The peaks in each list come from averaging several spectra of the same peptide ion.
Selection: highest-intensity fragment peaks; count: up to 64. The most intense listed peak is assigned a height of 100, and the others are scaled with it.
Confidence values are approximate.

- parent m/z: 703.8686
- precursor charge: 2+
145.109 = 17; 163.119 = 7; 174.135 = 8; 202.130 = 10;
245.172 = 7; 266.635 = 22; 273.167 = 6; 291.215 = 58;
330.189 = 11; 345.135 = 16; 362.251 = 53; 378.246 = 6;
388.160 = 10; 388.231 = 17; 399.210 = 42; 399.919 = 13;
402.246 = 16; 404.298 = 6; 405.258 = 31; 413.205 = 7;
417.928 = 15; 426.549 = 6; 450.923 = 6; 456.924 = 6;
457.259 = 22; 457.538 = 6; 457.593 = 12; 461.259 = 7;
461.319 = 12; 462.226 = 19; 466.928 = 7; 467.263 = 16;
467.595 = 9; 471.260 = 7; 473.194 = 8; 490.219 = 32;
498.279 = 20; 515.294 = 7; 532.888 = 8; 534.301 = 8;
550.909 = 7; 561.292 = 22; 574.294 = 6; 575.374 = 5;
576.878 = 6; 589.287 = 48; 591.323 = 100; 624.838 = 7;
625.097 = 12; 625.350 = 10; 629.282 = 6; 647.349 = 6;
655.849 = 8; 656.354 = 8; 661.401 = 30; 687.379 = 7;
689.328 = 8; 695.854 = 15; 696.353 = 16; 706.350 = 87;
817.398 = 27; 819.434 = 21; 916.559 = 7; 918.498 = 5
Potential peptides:
* [iTRAQ4plex]-GAGC[Carbamidomethyl]VINGENK[iTRAQ4plex] [99%]
Matched intensity: 38%
Cleavages seen: 9 of 10
Residues whose order the peaks leave open: I6-N7
Annotation: 291.215 [y1], 405.258 [y2], 534.301 [y3], 591.323 [y4], 202.130 [b1], 273.167 [b2], 330.189 [b3], 490.219 [b4], 589.287 [b5], 388.231 [y2-NH3], 574.294 [y4-NH3], 174.135 [a1], 245.172 [a2], 462.226 [a4], 561.292 [a5], 388.160 [int. AGC[Carbamidomethyl]V], 145.109 [whole tag]

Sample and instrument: organism=Plasmodium falciparum. Fragmentation | HCD.